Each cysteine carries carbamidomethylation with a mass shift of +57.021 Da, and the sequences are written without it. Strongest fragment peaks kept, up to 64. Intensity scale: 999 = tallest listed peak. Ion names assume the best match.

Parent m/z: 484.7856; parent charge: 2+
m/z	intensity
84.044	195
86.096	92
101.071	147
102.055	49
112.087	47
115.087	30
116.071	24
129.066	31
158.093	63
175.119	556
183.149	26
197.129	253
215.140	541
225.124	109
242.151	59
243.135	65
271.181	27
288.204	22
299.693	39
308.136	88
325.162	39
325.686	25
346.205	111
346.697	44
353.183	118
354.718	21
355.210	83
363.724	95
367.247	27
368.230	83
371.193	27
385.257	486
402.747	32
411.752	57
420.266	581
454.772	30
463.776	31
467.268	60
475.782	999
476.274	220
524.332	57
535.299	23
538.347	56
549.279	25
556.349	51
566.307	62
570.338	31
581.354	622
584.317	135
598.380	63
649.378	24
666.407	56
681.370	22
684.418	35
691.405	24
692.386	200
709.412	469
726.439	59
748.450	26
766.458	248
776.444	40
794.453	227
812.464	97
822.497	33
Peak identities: 175.119 [y1], 288.204 [y2], 385.257 [y3], 271.181 [y4 2+], 598.380 [y5], 299.693 [y5 2+], 726.439 [y6], 363.724 [y6 2+], 420.266 [y7 2+], 243.135 [b2], 371.193 [b3], 584.317 [b5], 681.370 [b6], 794.453 [b7], 158.093 [y1-NH3], 367.247 [y3-H2O], 368.230 [y3-NH3], 524.332 [y4-NH3], 581.354 [y5-NH3], 709.412 [y6-NH3], 355.210 [y6-NH3 2+], 822.497 [y7-NH3], 411.752 [y7-NH3 2+], 225.124 [b2-H2O], 353.183 [b3-H2O], 566.307 [b5-H2O], 776.444 [b7-H2O], 102.055 [a1], 215.140 [a2], 766.458 [a7], 475.782 [prec-H2O 2+], 476.274 [prec-NH3 2+], 242.151 [internal LQ], 84.044 [Imm-E-H2O], 86.096 [Imm-L/I], 101.071 [Imm-Q], 112.087 [Imm-R-NH3]
Proposed peptide: ELQGRPLR
Chance of being right: 99%
Monoisotopic mass: 967.5563 Da
Precursor error: +0.3 ppm
Intensity explained: 82%
Cleavages seen: 7 of 7
From protein: RRM domain-containing protein (KIW84_023984, A0A9D4YED9)
Neutral mass: 967.557 Da
Residues the ladder does not order: none

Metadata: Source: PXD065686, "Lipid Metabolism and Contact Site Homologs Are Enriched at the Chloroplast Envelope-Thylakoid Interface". The sample material stems from Lathyrus oleraceus. Recorded for this sample: material: chloroplast membrane fraction; extract: sucrose gradient membrane fraction, in-gel tryptic digest. Protease for the digest: trypsin. What were the spectra measured on? Orbitrap Eclipse.